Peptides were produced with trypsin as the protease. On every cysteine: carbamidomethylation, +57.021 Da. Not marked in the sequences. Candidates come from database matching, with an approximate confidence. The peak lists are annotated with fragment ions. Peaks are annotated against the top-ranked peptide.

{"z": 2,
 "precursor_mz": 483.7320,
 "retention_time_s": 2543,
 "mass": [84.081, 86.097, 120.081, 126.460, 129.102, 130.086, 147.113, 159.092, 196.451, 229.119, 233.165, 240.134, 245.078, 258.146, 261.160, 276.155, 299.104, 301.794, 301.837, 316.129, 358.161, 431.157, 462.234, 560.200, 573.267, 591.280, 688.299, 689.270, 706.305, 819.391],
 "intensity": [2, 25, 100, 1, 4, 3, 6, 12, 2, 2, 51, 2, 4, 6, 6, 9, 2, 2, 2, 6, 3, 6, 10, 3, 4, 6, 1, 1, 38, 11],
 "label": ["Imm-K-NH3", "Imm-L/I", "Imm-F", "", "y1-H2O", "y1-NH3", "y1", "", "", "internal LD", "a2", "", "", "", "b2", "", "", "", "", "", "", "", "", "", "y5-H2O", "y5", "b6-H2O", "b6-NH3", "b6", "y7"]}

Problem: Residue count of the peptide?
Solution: A total of 8 residues.

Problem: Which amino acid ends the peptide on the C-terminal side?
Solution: It is lysine (K).

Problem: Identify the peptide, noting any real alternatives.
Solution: FLDDTNNK
Confidence: 99%
Close rivals: n/a

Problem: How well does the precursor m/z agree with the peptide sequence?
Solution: Error in ppm: +4.2 (calculated m/z 483.7300).